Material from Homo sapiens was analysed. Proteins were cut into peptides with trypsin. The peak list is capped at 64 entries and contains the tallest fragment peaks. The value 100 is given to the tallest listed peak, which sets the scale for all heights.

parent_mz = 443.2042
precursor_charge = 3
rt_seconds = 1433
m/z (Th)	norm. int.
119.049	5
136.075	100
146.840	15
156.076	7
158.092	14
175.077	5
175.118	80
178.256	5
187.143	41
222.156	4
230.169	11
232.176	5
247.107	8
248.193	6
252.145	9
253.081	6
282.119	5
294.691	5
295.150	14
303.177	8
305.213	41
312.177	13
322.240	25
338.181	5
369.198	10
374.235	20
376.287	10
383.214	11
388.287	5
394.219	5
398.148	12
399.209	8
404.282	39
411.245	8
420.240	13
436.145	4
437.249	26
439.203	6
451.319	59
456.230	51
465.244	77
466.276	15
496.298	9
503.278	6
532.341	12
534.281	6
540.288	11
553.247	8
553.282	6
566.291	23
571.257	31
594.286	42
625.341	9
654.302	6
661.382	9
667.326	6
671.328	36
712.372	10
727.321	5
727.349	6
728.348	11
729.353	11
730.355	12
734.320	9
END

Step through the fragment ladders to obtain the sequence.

The neutral mass of the precursor (m/z 443.2042, 3+) is 1326.591 Da.

Reading the y ions from the C-terminus, with water plus a proton (19.018) as the start:
y1 175.118: +156.100 = R
y2 312.177: +137.059 = H
y3 399.209: +87.032 = S
y4 456.230: +57.021 = G
y5 571.257: +115.027 = D
y6 734.320: +163.063 = Y
Last y -> MH+ (whole peptide): 593.28 = a gap, perhaps C(+57.02) + E, after taking off the terminal +304.21

b-ion series, N-terminus onward, starting at 1.007 (a proton):
b1 465.244: +464.237 = C(+57.02) with the terminal +304.21
b2 594.286: +129.042 = E

The peptide matched here is [TMTpro]-C[Carbamidomethyl]EYDGSHR; its mass is calculated as 1326.595 Da.

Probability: 99%
Assigned peaks: 136.075 immonium Y, 175.118 y1, 465.244 b1, 456.230 y4, 594.286 b2, 305.213 intact tag, 571.257 y5, 437.249 a1, 566.291 a2, 295.150 y2-NH3, 158.092 y1-NH3, 312.177 y2, 729.353 a3, 734.320 y6, 399.209 y3, 553.247 y5-H2O, 439.203 y4-NH3, 282.119 GSH internal